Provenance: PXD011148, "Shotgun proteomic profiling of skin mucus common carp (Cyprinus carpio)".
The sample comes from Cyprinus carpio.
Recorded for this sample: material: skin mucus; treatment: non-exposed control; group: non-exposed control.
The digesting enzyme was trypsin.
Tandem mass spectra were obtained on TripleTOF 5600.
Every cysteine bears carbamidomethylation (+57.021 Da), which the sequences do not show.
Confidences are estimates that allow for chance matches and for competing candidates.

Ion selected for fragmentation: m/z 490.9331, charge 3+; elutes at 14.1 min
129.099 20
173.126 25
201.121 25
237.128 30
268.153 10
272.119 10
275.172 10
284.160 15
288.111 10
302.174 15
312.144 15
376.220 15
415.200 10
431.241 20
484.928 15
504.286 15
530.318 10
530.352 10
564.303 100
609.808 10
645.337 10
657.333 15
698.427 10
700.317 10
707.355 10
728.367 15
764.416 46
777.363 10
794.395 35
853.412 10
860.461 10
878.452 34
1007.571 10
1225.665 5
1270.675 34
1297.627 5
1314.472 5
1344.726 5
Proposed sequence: SLTYKNSISTTQK
Probability correct: 99%
Formula: C63H107N17O23 | Monoisotopic mass: 1469.7726 Da | Explained intensity: 58% | Bonds covered: 8 of 12 | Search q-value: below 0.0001 | Residues the ladder does not order: S1-L2, Y4-K5, S9-T10, Q12-K13
Explained peaks:
- y2, 275.172
- y3, 376.220
- y5, 564.303
- y7, 764.416
- y8, 878.452
- y11, 1270.675
- b2, 201.121
- b3, 302.174
- b7, 794.395
- y8-18, 860.461
- b3-18, 284.160
- b7-17, 777.363
- a2, 173.126
- p-18^3, 484.928